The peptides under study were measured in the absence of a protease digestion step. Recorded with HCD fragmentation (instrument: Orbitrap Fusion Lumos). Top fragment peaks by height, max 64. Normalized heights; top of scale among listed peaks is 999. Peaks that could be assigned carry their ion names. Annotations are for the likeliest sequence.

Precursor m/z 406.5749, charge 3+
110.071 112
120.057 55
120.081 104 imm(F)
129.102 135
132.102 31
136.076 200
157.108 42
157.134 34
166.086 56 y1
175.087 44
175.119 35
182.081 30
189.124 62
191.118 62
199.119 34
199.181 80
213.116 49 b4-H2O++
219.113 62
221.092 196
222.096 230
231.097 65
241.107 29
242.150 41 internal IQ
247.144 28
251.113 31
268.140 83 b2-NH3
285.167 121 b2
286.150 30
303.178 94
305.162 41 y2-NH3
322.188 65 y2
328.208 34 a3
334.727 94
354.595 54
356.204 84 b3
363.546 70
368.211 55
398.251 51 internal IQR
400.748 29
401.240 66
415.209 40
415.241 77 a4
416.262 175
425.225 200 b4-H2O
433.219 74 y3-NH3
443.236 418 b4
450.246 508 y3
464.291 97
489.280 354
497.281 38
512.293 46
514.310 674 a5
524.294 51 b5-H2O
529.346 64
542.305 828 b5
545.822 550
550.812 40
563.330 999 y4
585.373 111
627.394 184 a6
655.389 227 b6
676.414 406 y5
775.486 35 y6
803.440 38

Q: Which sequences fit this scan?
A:
- RQASVIIQRF (0.99)

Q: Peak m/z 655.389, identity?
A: The peak at m/z 655.389 comes from b6, that is, the first 6 residues (RQASVI), charge 1+.